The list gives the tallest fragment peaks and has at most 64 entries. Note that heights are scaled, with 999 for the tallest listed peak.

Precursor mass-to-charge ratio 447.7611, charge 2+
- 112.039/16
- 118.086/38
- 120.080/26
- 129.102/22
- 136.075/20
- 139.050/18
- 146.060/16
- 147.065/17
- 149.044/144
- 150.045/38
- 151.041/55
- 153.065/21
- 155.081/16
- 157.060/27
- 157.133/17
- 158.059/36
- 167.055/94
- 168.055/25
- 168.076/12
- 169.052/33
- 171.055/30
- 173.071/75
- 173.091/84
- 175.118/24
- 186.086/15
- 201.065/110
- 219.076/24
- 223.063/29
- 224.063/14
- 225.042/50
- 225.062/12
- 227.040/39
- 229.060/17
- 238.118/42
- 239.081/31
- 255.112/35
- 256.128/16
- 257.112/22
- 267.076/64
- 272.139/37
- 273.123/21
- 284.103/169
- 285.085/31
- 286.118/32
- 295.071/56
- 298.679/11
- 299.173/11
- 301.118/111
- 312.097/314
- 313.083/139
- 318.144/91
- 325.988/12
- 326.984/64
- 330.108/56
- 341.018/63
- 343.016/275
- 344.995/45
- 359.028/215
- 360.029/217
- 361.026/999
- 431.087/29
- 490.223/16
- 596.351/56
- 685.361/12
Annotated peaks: y1 = 175.118 | y6 = 596.351 | y6^2 = 298.679 | b2 = 186.086 | b3 = 299.173 | b2-18 = 168.076
Top hit: QGIPAGPVR (confidence 85%)
PTMs: none | Monoisotopic mass: 893.5083 Da | Explained intensity: 3% | Cleavages seen: 3 of 8 | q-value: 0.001 | Measured neutral mass: 893.508 Da | Order not shown by the fragments: Q1-G2, P4-V8

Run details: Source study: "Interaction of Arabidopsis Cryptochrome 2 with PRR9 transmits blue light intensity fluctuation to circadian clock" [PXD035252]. The sample material stems from Arabidopsis thaliana. The sample: genotype: PRR9:PRR9-GFP transgenic; material: seedlings; treatment: blue light 40 µmol m-2 s-1; time: 5 h blue light from ZT0 (ZT5); medium: MS medium with 3% sucrose; extract: GFP-Trap immunoprecipitation of PRR9-GFP, on-bead trypsin digest. Digestion: trypsin. How were the spectra acquired? On Orbitrap Fusion Lumos, using HCD.